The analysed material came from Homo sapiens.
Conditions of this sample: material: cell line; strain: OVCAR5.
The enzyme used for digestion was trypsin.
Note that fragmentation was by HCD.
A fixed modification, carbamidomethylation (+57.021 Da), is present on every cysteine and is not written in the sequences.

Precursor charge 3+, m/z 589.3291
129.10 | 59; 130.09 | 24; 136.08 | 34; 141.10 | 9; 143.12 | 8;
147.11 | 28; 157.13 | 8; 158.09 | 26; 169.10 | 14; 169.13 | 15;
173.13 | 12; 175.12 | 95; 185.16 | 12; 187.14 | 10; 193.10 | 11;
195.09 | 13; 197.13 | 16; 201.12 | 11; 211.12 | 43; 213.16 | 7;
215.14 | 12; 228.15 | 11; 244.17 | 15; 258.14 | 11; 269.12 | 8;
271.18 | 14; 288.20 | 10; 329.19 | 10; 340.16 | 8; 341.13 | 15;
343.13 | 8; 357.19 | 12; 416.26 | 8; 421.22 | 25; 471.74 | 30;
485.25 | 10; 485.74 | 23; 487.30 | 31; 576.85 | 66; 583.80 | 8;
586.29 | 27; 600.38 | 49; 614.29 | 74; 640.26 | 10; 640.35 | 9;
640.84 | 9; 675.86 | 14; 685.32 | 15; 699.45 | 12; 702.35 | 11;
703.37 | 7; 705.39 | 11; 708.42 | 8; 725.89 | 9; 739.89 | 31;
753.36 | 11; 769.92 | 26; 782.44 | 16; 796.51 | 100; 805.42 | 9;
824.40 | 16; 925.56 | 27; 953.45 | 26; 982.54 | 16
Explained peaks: 796.51 (y7), 175.12 (y1), 614.29 (b5), 576.85 (y10^2), 600.38 (y5), 211.12 (b2-NH3), 487.30 (y4), 739.89 (b13^2), 586.29 (a5), 953.45 (b8-NH3), 158.09 (y1-NH3), 769.92 (y13^2), 421.22 (b7^2), 485.74 (b8^2), 824.40 (b7-NH3), 197.13 (int(PV)), 685.32 (b6), 169.13 (int(PV-CO)), 675.86 (b12^2), 271.18 (y2-NH3), 185.16 (int(VL-CO)), 357.19 (b3), 699.45 (y6), 228.15 (b2), 705.39 (y12^2), 485.25 (b4), 329.19 (a3), 288.20 (y2), 640.35 (b11^2), 583.80 (b10^2), 340.16 (b3-NH3), 416.26 (y3), 213.16 (int(VL))
Leading candidate: AREQEAREPVLAQLR - very strong, 99%
Chemical formula: C74H128N26O24; Calculated monoisotopic mass: 1764.9595 Da; Cleavages seen: 13 of 14; Protein's organism: Homo sapiens